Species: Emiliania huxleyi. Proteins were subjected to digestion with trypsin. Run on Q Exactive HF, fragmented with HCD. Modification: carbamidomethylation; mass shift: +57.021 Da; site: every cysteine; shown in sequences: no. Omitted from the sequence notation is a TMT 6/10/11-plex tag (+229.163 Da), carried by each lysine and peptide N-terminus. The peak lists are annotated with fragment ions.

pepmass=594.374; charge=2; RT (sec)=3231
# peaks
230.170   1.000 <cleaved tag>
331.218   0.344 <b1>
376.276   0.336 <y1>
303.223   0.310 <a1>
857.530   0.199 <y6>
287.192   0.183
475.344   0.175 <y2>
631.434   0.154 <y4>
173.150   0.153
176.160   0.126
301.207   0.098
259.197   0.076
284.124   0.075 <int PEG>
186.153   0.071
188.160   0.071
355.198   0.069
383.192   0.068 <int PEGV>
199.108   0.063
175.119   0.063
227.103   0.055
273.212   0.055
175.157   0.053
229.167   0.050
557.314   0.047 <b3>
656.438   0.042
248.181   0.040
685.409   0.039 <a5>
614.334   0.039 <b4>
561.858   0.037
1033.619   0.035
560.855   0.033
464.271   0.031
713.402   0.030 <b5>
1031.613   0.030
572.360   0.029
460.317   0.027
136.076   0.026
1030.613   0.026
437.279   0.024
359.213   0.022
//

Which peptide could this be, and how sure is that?
TPEGVVK, 98%

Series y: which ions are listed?
y1, y2, y4 and y6.

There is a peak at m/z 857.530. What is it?
The signal at m/z 857.530 is annotated y6: the last 6 residues (PEGVVK), charge 1+.